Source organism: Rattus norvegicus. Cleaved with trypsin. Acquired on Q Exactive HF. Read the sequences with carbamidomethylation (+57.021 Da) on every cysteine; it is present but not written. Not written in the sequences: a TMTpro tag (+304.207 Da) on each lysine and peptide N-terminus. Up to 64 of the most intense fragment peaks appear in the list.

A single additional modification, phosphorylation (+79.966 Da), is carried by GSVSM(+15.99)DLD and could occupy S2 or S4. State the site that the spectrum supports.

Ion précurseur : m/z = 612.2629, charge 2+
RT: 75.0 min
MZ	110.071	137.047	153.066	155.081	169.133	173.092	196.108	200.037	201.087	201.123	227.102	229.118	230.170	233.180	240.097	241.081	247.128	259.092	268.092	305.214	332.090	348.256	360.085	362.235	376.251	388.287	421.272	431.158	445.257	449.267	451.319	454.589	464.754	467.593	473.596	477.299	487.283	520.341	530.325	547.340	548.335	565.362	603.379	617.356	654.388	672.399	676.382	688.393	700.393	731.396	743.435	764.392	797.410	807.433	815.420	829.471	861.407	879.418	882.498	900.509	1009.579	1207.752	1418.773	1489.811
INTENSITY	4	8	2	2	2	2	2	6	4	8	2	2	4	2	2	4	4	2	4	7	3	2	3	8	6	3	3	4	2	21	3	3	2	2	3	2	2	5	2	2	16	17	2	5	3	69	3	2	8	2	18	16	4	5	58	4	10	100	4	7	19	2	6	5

The assignment to S4 agrees with b(2) at 449.267 and b(3) at 548.335, while the assignment to S2 does not. Assigned site S4: GSVS(+79.97)M(+15.99)DLD.

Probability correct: 0.99
Peak annotations: 247.128 y(2), 362.235 b(1), 449.267 b(2), 548.335 b(3), 229.118 y(2)-H2O, 530.325 b(3)-H2O, 617.356 b(4)-H3PO4, 764.392 b(5)-H3PO4, 879.418 b(6)-H3PO4, 421.272 a(2), 520.341 a(3), 305.214 whole tag